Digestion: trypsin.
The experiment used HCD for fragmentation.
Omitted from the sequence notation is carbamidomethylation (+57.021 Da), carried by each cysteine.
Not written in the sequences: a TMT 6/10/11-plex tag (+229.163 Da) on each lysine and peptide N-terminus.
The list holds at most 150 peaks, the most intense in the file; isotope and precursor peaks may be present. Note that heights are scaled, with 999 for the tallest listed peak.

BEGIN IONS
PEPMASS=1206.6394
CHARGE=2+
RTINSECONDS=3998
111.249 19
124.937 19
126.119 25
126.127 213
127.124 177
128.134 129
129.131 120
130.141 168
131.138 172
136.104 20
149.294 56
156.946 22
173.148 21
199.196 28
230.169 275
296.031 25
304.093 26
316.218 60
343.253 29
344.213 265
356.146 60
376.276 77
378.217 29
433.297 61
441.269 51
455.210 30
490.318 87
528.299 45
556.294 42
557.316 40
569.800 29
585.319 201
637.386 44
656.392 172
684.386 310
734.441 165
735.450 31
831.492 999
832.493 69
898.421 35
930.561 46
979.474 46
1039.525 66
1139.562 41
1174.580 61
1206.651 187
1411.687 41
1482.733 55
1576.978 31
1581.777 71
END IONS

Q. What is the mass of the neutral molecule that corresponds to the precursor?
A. Using (m/z − 1.00728) × 2, the mass is 2411.264 Da.

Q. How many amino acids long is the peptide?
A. 20 residues long.

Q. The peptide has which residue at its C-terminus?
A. Lysine, i.e. K.

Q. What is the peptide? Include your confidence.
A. {"NPSGVPEEVEGSAVPPFGGK": 0.99}

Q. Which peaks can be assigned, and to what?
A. 126.119 reporter ion, 126.127 reporter ion, 127.124 reporter ion, 128.134 reporter ion, 129.131 reporter ion, 130.141 reporter ion, 131.138 reporter ion, 230.169 cleaved tag, 316.218 a1, 344.213 b1, 356.146 internal PEE, 376.276 y1, 433.297 y2, 441.269 b2, 455.210 internal VPEE, 490.318 y3, 528.299 b3, 585.319 b4, 637.386 y4, 656.392 a5, 684.386 b5, 734.441 y5, 735.450 y5 isotope, 831.492 y6, 832.493 y6 isotope, 930.561 y7, 1039.525 b8, 1206.651 p^2+, 1411.687 b12, 1482.733 b13

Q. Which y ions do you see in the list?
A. y1, y2, y3, y4, y5, y6 and y7.

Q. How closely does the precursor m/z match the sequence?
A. The deviation from the calculated m/z of 1206.6442 is -4.0 ppm.

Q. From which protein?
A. Sal-like protein 1 (Sall1, Q9ER74, Mus musculus), residues 605 to 624; the same sequence is also encoded elsewhere (other genes: 1).

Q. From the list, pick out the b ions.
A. b1, b2, b3, b4, b5, b8, b12 and b13.